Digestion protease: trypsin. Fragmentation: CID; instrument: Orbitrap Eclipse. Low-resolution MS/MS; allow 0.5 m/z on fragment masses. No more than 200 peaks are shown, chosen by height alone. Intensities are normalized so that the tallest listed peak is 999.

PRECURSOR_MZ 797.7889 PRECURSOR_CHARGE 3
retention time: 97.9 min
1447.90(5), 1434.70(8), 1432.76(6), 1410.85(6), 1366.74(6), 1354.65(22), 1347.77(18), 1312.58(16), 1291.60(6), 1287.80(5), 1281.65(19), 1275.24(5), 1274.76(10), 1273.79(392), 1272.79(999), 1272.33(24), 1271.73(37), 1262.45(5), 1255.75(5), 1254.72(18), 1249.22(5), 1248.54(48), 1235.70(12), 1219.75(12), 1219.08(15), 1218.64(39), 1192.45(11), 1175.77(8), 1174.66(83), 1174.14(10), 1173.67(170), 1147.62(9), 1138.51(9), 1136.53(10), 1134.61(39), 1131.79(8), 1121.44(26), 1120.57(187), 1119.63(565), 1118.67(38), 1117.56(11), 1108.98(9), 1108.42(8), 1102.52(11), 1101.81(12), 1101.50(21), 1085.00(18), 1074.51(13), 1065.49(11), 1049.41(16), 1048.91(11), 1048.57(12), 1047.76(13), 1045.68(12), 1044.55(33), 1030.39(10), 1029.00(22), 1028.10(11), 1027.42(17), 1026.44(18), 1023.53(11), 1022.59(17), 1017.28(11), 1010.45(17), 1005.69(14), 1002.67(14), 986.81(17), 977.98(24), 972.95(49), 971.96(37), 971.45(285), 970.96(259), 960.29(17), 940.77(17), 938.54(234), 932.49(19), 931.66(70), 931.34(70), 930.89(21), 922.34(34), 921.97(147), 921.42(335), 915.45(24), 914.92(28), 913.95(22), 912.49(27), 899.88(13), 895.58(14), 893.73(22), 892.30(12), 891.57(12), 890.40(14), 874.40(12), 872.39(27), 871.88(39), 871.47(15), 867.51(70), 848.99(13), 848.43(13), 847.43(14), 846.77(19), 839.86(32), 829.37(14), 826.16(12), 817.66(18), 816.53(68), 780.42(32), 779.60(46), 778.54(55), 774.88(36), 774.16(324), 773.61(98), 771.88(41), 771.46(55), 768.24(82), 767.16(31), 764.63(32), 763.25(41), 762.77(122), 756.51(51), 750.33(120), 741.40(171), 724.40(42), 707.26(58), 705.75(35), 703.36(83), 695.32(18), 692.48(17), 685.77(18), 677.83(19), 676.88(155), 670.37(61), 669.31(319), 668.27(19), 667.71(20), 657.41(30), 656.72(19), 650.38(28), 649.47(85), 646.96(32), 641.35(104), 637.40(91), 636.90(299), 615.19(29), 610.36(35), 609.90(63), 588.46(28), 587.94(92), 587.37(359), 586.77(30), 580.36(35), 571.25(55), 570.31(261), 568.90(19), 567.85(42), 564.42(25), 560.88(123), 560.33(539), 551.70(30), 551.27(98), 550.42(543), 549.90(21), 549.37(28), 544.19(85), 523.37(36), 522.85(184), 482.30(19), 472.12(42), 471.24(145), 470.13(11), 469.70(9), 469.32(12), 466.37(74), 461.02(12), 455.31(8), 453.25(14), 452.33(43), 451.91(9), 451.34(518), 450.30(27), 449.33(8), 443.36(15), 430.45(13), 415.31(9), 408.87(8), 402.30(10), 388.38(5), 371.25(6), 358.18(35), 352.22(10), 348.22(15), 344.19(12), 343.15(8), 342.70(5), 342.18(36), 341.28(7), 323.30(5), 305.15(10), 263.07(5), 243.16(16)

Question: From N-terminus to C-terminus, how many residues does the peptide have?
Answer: 16 residues long.

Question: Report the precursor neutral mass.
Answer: Neutral mass = 3 × (m/z − 1.00728) = 2390.345 Da.

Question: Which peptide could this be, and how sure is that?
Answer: (tmtpro)-LDAVLDLEVPEDEVVK(tmtpro)
Chance of being right: 0.99
Alternative assignments: none found

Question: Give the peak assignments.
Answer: 451.34 = y1 | 522.85 = b7(2+) | 550.42 = y2 | 551.27 = y2 M+1 | 560.33 = y7(2+) | 587.37 = b8(2+) | 609.90 = y8(2+) | 636.90 = b9(2+) | 649.47 = y3 | 650.38 = y3 M+1 | 676.88 = b10-H2O(2+) or b10-NH3(2+) | 703.36 = b4 | 741.40 = b11-H2O(2+) or b11-NH3(2+) | 750.33 = b11(2+) | 778.54 = y4 | 816.53 = b5 | 817.66 = b5 M+1 | 921.42 = b14(2+) | 931.66 = b6 | 932.49 = b6 M+1 | 971.45 = b15(2+) | 1044.55 = b7 | 1045.68 = b7 M+1 | 1119.63 = y7 | 1120.57 = y7 M+1 | 1173.67 = b8 | 1218.64 = y8 | 1272.79 = b9 | 1273.79 = b9 M+1

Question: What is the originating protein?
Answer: Adenylate kinase (adk, A0ABY3WJ06), residues 107 to 122.